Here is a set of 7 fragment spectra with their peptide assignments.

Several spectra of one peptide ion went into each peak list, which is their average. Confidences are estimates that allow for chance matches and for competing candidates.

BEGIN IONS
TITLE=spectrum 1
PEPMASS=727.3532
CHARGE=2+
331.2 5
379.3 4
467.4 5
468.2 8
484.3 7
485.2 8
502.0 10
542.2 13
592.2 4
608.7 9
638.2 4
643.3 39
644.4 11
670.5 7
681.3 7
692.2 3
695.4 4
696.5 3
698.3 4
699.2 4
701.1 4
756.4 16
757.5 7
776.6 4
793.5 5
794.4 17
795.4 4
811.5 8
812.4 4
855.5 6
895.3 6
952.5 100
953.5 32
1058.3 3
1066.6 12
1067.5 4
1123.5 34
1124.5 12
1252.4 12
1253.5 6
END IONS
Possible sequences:
* NSEGNPVITYMTK (0.99)
Matched intensity: 88% | Cleavages seen: 9 of 12 | Organism: Schizosaccharomyces pombe
Annotated peaks: 379.3 = y(3), 542.2 = y(4), 643.3 = y(5), 756.4 = y(6), 855.5 = y(7), 952.5 = y(8), 1066.6 = y(9), 1123.5 = y(10), 1252.4 = y(11), 331.2 = b(3), 502.0 = b(5), 698.3 = b(7), 811.5 = b(8), 484.3 = b(5)-H2O, 485.2 = b(5)-NH3, 681.3 = b(7)-NH3, 793.5 = b(8)-H2O, 794.4 = b(8)-NH3, 895.3 = b(9)-NH3, 468.2 = y(8)-H2O++ or y(8)-NH3++, 644.4 = y(5) 13C, 757.5 = y(6) 13C, 795.4 = b(8)-NH3 13C, 812.4 = b(8) 13C, 953.5 = y(8) 13C, 1067.5 = y(9) 13C, 1124.5 = y(10) 13C, 1253.5 = y(11) 13C

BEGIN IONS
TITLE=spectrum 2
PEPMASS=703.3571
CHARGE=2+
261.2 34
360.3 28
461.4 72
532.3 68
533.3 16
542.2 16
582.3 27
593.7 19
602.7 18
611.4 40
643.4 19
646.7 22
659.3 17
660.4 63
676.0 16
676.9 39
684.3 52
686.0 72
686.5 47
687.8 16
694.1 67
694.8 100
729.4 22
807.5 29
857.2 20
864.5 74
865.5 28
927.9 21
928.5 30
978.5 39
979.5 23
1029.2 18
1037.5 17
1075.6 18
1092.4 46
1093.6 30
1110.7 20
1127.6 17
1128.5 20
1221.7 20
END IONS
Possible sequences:
* LAENNGFQATVNK (0.99)
Matched intensity: 65% | Cleavages seen: 10 of 12 | Organism: Schizosaccharomyces pombe
Annotated peaks: 261.2 = y(2), 360.3 = y(3), 461.4 = y(4), 532.3 = y(5), 660.4 = y(6), 807.5 = y(7), 864.5 = y(8), 978.5 = y(9), 1092.4 = y(10), 1221.7 = y(11), 611.4 = y(11)++, 542.2 = b(5), 643.4 = y(6)-NH3, 1075.6 = y(10)-NH3, 582.3 = b(6)-NH3, 729.4 = b(7)-NH3, 928.5 = b(9)-NH3, 1127.6 = b(11)-H2O, 1128.5 = b(11)-NH3, 694.8 = prec-H2O++, 533.3 = y(5) 13C, 865.5 = y(8) 13C, 979.5 = y(9) 13C, 1093.6 = y(10) 13C

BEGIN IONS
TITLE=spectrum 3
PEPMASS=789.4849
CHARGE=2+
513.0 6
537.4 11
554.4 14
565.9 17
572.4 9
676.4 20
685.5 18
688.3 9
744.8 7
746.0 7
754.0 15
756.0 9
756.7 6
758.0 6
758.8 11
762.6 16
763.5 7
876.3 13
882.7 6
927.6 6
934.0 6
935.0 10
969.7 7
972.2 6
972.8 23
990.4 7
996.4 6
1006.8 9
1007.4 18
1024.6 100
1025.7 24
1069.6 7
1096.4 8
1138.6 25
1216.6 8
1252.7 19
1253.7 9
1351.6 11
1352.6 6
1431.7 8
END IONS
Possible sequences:
* IIVNNPEILQALIK (0.99)
Matched intensity: 56% | Cleavages seen: 8 of 13 | Organism: Schizosaccharomyces pombe
Annotated peaks: 572.4 = y(5), 685.5 = y(6), 927.6 = y(8), 1024.6 = y(9), 513.0 = y(9)++, 1138.6 = y(10), 1252.7 = y(11), 1351.6 = y(12), 676.4 = y(12)++, 554.4 = b(5), 1431.7 = b(13), 537.4 = b(5)-NH3, 1006.8 = b(9) or y(9)-H2O, 1025.7 = y(9) 13C, 1253.7 = y(11) 13C, 1352.6 = y(12) 13C

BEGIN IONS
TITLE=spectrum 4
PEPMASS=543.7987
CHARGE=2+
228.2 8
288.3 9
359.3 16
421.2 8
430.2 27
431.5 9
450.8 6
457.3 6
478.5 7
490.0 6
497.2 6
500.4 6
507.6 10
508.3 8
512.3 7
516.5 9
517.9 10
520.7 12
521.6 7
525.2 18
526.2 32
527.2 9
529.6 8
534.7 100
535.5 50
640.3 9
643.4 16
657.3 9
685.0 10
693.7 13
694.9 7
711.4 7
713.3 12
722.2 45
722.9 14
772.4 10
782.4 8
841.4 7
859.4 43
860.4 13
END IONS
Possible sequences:
* LNSENVAALR (0.99)
Matched intensity: 47% | Cleavages seen: 6 of 9 | Organism: Schizosaccharomyces pombe
Annotated peaks: 288.3 = y(2), 359.3 = y(3), 430.2 = y(4), 643.4 = y(6), 772.4 = y(7), 859.4 = y(8), 228.2 = b(2), 657.3 = b(6), 512.3 = y(5)-NH3, 841.4 = y(8)-H2O, 640.3 = b(6)-NH3, 711.4 = b(7)-NH3, 782.4 = b(8)-NH3, 534.7 = prec-H2O++, 860.4 = y(8) 13C

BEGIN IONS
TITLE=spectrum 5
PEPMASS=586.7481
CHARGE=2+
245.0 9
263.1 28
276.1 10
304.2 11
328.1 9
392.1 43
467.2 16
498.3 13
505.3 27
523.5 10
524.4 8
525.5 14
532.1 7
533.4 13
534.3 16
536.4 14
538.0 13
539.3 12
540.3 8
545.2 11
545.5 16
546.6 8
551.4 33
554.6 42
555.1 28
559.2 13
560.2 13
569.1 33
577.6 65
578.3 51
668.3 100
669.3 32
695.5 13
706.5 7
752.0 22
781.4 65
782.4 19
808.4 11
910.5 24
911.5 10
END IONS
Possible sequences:
* M[+15.9949]DELSNYER (0.99)
Matched intensity: 51% | Cleavages seen: 5 of 8 | Organism: Schizosaccharomyces pombe
Annotated peaks: 304.2 = y(2), 467.2 = y(3), 668.3 = y(5), 781.4 = y(6), 910.5 = y(7), 263.1 = b(2), 392.1 = b(3), 505.3 = b(4), 706.5 = b(6), 245.0 = b(2)-H2O, 577.6 = prec-H2O++, 669.3 = y(5) 13C, 782.4 = y(6) 13C, 911.5 = y(7) 13C

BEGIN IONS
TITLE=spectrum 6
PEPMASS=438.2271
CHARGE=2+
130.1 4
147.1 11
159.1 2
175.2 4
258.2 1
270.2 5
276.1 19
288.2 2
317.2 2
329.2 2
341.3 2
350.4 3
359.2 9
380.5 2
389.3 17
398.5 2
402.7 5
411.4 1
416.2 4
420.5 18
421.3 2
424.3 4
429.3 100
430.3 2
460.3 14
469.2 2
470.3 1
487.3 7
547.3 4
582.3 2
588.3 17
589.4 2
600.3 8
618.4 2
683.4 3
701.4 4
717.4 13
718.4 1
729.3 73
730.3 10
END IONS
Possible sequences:
* SAQEAIEK (0.98)
Matched intensity: 79% | Cleavages seen: 5 of 7 | Organism: Schizosaccharomyces pombe
Annotated peaks: 147.1 = y(1), 276.1 = y(2), 389.3 = y(3), 460.3 = y(4), 717.4 = y(6), 359.2 = y(6)++, 159.1 = b(2), 416.2 = b(4), 487.3 = b(5), 600.3 = b(6), 729.3 = b(7), 130.1 = y(1)-NH3, 270.2 = b(3)-NH3, 469.2 = b(5)-H2O, 582.3 = b(6)-H2O, 701.4 = a(7), 429.3 = prec-H2O++, 718.4 = y(6) 13C, 730.3 = b(7) 13C

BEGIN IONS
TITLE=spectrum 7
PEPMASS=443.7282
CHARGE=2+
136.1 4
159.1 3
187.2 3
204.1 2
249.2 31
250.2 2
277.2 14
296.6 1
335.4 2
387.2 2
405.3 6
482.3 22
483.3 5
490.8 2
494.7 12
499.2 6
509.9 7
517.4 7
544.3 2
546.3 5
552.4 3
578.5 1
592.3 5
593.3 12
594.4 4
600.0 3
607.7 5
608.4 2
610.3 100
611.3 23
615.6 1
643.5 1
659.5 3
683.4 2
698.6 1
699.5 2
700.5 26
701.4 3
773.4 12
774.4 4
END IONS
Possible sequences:
* LYQFMGK (0.99)
Matched intensity: 71% | Cleavages seen: 5 of 6 | Organism: Schizosaccharomyces pombe
Annotated peaks: 204.1 = y(2), 482.3 = y(4), 610.3 = y(5), 773.4 = y(6), 277.2 = b(2), 405.3 = b(3), 552.4 = b(4), 683.4 = b(5), 187.2 = y(2)-NH3, 592.3 = y(5)-H2O, 593.3 = y(5)-NH3, 249.2 = a(2), 136.1 = Y immonium, 483.3 = y(4) 13C, 594.4 = y(5)-NH3 13C, 611.3 = y(5) 13C, 774.4 = y(6) 13C

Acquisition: The biological material was derived from Schizosaccharomyces pombe. Fragmentation was carried out by CID. Low-resolution MS/MS; allow 0.5 m/z on fragment masses.